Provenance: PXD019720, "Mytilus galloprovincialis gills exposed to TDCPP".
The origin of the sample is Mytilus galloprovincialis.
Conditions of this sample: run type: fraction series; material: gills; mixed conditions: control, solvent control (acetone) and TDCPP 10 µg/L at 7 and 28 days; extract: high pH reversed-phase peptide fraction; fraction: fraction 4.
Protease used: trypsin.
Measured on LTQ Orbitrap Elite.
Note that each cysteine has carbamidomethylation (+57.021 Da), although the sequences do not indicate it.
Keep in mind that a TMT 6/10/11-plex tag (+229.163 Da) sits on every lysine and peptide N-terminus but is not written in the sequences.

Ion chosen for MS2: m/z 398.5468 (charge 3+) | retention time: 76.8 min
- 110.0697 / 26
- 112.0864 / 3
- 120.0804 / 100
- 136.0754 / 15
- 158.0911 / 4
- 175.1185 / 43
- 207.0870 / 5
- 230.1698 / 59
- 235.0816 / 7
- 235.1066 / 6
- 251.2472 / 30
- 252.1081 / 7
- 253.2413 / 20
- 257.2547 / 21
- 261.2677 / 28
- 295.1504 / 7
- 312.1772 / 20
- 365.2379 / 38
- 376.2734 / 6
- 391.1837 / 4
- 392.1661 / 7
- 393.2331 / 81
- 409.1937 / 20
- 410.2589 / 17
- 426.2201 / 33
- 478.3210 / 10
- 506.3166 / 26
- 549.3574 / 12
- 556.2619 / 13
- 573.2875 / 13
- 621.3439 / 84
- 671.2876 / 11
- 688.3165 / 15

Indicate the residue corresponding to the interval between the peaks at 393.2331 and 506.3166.
Peak-to-peak difference 113.0835; matches leucine or isoleucine (L/I), residue mass 113.0841.

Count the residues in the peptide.
Number of residues: 7.

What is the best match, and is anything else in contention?
1. YIDFNHR (confident)

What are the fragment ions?
120.0804 [Imm-F], 621.3439 [b3], 393.2331 [b1], 230.1698 [cleaved tag], 175.1185 [y1], 365.2379 [a1], 426.2201 [y3], 506.3166 [b2], 110.0697 [Imm-H], 312.1772 [y2], 409.1937 [y3-NH3], 136.0754 [Imm-Y], 688.3165 [y5], 556.2619 [y4-NH3], 573.2875 [y4], 671.2876 [y5-NH3], 478.3210 [a2], 295.1504 [y2-NH3], 252.1081 [internal NH], 158.0911 [y1-NH3], 112.0864 [Imm-R-NH3]

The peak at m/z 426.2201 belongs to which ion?
The peak at m/z 426.2201 is the ion y3, which here means the last 3 residues (NHR), charge 1+.

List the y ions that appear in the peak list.
y1, y2, y3, y4 and y5.